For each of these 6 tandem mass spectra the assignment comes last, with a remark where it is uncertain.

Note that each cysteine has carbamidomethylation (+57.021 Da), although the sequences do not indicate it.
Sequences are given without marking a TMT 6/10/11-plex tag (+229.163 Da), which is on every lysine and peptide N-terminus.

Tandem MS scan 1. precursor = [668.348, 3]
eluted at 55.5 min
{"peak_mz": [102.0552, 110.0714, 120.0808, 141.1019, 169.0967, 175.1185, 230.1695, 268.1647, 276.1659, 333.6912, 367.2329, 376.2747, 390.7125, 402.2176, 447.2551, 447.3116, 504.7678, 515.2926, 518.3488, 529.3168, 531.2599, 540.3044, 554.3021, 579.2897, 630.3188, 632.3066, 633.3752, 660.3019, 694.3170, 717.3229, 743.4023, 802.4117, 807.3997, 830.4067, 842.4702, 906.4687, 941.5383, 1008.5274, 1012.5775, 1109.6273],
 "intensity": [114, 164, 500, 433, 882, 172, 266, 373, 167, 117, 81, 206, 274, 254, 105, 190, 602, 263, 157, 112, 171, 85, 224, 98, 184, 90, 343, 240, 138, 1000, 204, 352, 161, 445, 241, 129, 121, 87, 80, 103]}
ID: GDEEGIPAVVIDM[+15.9949]SGLR
How sure: almost certain
Mods: oxidation on M13
Calculated mass: 2002.0244 Da
Neutral mass: 2002.022 Da
Interpreted peaks: y1 = 175.1185, y5 = 579.2897, y6 = 694.3170, y7 = 807.3997, y8 = 906.4687, b2 = 402.2176, b3 = 531.2599, b4 = 660.3019, b5 = 717.3229, b6 = 830.4067, y5-CH4SO = 515.2926, y6-CH4SO = 630.3188, y7-CH4SO = 743.4023, y8-CH4SO = 842.4702, y9-CH4SO = 941.5383, y10-CH4SO = 1012.5775, y11-CH4SO = 1109.6273, a4 = 632.3066, a6 = 802.4117, int GIP = 268.1647, int PAVV = 367.2329, immonium E = 102.0552, intact tag = 230.1695

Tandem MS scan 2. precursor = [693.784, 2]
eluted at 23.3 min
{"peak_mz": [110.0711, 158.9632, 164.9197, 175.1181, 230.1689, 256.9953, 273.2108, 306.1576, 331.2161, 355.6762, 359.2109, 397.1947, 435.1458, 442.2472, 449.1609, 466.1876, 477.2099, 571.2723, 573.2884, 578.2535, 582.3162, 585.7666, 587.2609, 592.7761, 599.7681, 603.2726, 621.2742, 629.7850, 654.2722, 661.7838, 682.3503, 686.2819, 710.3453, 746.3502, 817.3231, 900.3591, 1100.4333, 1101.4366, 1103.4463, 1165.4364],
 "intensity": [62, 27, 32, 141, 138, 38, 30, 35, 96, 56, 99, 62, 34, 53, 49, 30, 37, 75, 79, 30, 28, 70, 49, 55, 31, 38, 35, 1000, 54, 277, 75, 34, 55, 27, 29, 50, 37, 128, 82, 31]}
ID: EM[+15.9949]M[+15.9949]HMCMR
How sure: about even
Could also be: EM[+15.9949]MHM[+15.9949]CMR (less likely); EMM[+15.9949]HM[+15.9949]CMR (less likely)
Neutral mass: 1385.553 Da
Interpreted peaks under the best match: y1 = 175.1181, y2 = 306.1576, y3 = 466.1876, b1 = 359.2109, y3-NH3 = 449.1609, y6-CH4SO = 817.3231, b2-CH4SO = 442.2472, a1 = 331.2161, parent-CH4SO^2 = 661.7838, immonium H = 110.0711, intact tag = 230.1689

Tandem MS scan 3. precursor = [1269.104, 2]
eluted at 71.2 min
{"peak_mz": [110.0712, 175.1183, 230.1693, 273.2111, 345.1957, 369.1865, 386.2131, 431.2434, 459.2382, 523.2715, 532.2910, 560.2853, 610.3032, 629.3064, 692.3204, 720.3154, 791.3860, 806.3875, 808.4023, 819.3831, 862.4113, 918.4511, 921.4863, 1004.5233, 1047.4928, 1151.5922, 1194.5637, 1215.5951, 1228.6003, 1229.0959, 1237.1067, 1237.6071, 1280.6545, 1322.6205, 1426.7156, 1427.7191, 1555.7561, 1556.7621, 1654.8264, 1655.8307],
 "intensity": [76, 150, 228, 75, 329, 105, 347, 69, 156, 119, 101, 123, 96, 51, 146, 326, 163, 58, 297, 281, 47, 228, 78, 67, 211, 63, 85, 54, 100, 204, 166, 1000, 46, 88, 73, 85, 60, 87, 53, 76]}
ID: DNTCVVEFQFM[+15.9949]LPTSHPNR
How sure: almost certain
Mods: oxidation on M11
Calculated mass: 2536.2042 Da
Neutral mass: 2536.193 Da
Interpreted peaks: y1 = 175.1183, y3 = 386.2131, y4 = 523.2715, y5 = 610.3032, y7 = 808.4023, y8 = 921.4863, y10 = 1215.5951, b1 = 345.1957, b2 = 459.2382, b3 = 560.2853, b4 = 720.3154, b5 = 819.3831, b6 = 918.4511, b7 = 1047.4928, b8 = 1194.5637, b9 = 1322.6205, y3-NH3 = 369.1865, y9-CH4SO = 1004.5233, y10-CH4SO = 1151.5922, y12-CH4SO = 1426.7156, y13-CH4SO = 1555.7561, y14-CH4SO = 1654.8264, a2 = 431.2434, a3 = 532.2910, a4 = 692.3204, a5 = 791.3860, parent-CH4SO^2 = 1237.1067, immonium H = 110.0712, intact tag = 230.1693, y12-CH4SO M+1 = 1427.7191, y13-CH4SO M+1 = 1556.7621, y14-CH4SO M+1 = 1655.8307

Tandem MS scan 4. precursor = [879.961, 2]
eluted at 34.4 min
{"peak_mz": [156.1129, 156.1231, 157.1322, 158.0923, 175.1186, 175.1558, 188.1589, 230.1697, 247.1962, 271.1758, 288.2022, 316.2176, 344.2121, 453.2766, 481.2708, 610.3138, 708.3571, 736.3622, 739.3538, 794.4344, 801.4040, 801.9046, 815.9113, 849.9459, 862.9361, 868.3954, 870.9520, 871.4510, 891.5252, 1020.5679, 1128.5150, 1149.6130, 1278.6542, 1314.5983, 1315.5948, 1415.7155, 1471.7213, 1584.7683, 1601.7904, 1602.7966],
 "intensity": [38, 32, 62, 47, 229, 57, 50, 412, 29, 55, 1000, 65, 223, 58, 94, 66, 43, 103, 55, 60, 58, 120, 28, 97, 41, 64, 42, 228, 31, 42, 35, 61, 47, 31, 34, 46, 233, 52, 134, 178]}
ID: NHEEEMKDLR
How sure: almost certain
Mods: only the fixed ones
Calculated mass: 1757.9136 Da
Neutral mass: 1757.907 Da
Interpreted peaks: y1 = 175.1186, y2 = 288.2022, y5 = 891.5252, y6 = 1020.5679, y7 = 1149.6130, y8 = 1278.6542, y9 = 1415.7155, y9^2 = 708.3571, b1 = 344.2121, b2 = 481.2708, b3 = 610.3138, b4 = 739.3538, b5 = 868.3954, b8 = 1471.7213, b8^2 = 736.3622, y1-NH3 = 158.0923, y2-NH3 = 271.1758, a1 = 316.2176, a2 = 453.2766, parent-H2O^2 = 870.9520, parent-NH3^2 = 871.4510, intact tag = 230.1697

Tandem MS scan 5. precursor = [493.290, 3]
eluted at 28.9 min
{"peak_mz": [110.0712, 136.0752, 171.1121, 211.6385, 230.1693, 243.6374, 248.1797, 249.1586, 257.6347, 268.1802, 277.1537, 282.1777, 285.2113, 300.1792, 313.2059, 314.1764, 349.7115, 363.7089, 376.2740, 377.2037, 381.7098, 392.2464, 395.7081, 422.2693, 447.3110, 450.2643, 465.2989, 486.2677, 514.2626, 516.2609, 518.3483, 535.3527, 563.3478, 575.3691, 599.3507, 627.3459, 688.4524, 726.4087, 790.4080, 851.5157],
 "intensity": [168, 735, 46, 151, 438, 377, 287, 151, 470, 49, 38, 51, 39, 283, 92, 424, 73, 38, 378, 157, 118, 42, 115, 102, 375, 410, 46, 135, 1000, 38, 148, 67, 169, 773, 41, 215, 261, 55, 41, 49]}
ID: M[+15.9949]HLYLGAAK
How sure: almost certain
Mods: oxidation on M1
Calculated mass: 1476.8529 Da
Neutral mass: 1476.848 Da
Interpreted peaks: y1 = 376.2740, y2 = 447.3110, y3 = 518.3483, y4 = 575.3691, y5 = 688.4524, y6 = 851.5157, b1 = 377.2037, b2 = 514.2626, b2^2 = 257.6347, b3 = 627.3459, b3^2 = 314.1764, b4 = 790.4080, b4^2 = 395.7081, b2-CH4SO = 450.2643, b3-CH4SO = 563.3478, b4-CH4SO = 726.4087, a2 = 486.2677, a3 = 599.3507, int LG = 171.1121, int LY-CO = 249.1586, int LY = 277.1537, immonium H = 110.0712, immonium Y = 136.0752, intact tag = 230.1693

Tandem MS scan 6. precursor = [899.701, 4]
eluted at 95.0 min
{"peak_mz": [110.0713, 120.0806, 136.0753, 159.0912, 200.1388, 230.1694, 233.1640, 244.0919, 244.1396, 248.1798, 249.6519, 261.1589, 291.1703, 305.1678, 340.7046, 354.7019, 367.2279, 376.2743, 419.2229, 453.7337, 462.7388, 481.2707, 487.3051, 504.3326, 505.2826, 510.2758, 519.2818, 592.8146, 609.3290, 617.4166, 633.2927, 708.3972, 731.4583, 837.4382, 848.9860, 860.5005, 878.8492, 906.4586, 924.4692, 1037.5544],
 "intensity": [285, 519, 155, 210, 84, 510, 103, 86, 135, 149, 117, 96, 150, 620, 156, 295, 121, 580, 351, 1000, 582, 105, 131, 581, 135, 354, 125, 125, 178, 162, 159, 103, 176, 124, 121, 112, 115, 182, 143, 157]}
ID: HNQVESIFLSAIDM[+15.9949]YGHQFCIENLQK
How sure: almost certain
Mods: oxidation on M14
Calculated mass: 3594.8005 Da
Neutral mass: 3594.775 Da
Interpreted peaks: y1 = 376.2743, y2 = 504.3326, y3 = 617.4166, y4 = 731.4583, y5 = 860.5005, b1 = 367.2279, b2 = 481.2707, b3 = 609.3290, b3^2 = 305.1678, b4 = 708.3972, b4^2 = 354.7019, b5 = 837.4382, b5^2 = 419.2229, b6 = 924.4692, b6^2 = 462.7388, b7 = 1037.5544, b7^2 = 519.2818, b8^2 = 592.8146, b6-H2O = 906.4586, b6-H2O^2 = 453.7337, b7-H2O^2 = 510.2758, int IF-CO = 233.1640, int EN = 244.0919, int IF = 261.1589, immonium H = 110.0713, immonium F = 120.0806, immonium Y = 136.0753, intact tag = 230.1694

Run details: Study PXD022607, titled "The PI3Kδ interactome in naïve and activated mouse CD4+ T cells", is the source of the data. Sample origin: Mus musculus. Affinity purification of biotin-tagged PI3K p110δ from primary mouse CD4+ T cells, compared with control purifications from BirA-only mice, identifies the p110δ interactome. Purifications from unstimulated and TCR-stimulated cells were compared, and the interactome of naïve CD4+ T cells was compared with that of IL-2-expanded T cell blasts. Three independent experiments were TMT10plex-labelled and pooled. Sample details: material: CD4+ T cell blasts; extract: streptavidin affinity purification; mixed: p110δ-AviTag vs control pull-down, unstimulated vs TCR-stimulated. The sample was digested using trypsin. Instrument: Q Exactive Plus; fragmentation: HCD.